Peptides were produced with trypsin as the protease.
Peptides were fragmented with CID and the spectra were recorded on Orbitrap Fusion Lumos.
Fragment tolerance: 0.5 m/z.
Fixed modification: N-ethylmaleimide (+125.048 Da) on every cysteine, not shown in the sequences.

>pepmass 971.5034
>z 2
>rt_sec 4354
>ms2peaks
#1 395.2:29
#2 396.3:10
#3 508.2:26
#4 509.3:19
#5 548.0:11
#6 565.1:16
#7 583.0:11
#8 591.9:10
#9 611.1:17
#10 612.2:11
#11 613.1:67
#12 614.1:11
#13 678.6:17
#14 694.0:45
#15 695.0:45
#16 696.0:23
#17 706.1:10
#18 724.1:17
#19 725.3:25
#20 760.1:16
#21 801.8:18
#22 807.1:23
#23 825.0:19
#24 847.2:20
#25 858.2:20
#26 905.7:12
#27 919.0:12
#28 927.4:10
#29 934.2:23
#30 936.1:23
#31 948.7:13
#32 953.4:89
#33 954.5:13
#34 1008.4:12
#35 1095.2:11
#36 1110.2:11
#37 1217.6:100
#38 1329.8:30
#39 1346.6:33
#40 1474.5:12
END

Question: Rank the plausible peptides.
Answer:
#1 LLIQQEPDASSFPNGGIR 0.99

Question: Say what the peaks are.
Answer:
613.1 y(6)
760.1 y(7)
847.2 y(8)
934.2 y(9)
1217.6 y(12)
1346.6 y(13)
1474.5 y(14)
801.8 y(15)^2
858.2 y(16)^2
725.3 b(6)
1008.4 b(9)
1329.8 b(12)
614.1 y(6) isotope

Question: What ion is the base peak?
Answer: The peak at m/z 1217.6 is the ion y(12), which here means the last 12 residues (PDASSFPNGGIR), charge 1+.

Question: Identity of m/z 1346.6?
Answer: Assignment for m/z 1346.6: y(13), i.e. the last 13 residues (EPDASSFPNGGIR), charge 1+.